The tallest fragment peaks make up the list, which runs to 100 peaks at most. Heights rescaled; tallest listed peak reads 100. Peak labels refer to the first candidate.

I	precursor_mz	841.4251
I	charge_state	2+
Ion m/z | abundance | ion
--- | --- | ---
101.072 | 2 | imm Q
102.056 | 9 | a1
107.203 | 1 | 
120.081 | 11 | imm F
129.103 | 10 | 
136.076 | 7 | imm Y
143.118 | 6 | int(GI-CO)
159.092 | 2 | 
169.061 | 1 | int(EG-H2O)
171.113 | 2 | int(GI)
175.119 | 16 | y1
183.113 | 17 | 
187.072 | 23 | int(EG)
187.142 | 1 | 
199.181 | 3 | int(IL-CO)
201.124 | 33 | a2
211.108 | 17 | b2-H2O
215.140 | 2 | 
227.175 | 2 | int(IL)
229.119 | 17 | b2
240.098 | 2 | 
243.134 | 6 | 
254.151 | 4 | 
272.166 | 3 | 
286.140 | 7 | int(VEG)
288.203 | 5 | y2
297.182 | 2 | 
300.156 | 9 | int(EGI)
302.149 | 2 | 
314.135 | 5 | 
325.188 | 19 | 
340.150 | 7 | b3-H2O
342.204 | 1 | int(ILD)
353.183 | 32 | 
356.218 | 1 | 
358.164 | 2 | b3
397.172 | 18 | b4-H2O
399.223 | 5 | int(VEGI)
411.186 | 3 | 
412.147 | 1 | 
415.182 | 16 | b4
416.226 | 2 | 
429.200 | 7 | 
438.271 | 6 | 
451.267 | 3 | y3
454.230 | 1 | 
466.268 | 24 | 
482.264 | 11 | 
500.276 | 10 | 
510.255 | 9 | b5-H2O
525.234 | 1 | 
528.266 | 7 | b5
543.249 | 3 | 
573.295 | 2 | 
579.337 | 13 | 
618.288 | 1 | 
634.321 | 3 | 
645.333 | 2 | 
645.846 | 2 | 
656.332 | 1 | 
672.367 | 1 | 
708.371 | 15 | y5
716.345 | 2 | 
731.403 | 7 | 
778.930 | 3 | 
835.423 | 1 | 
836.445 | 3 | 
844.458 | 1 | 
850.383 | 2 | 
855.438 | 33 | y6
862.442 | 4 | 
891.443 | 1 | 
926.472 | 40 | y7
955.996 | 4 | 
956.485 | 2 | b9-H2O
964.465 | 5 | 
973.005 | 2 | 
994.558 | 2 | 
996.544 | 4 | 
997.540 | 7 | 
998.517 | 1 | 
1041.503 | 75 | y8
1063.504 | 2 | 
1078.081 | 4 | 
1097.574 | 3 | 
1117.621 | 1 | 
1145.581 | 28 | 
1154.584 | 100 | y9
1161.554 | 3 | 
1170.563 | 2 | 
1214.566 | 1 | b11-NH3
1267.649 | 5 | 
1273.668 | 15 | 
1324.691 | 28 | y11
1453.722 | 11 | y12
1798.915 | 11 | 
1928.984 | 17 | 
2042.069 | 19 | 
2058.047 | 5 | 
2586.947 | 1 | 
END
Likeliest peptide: EVEGILDAFEQYLR
Confidence: 99%
Modifications: none
Chemical formula: C76H116N18O25
Calculated monoisotopic mass: 1680.8359 Da
Matched intensity: 60%
Bonds covered: 11 of 13
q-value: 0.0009
Taxon: Trypanosoma brucei
Order taken from the database: E1-V2, E10-Q11

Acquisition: The specimen is from Trypanosoma brucei. Recorded for this sample: material: cells; time: bloodstream form. The peptides result from digestion with trypsin. Spectra were acquired on Q Exactive. Multiply charged fragments may be listed at their singly charged m/z, since the data were charge-deconvoluted.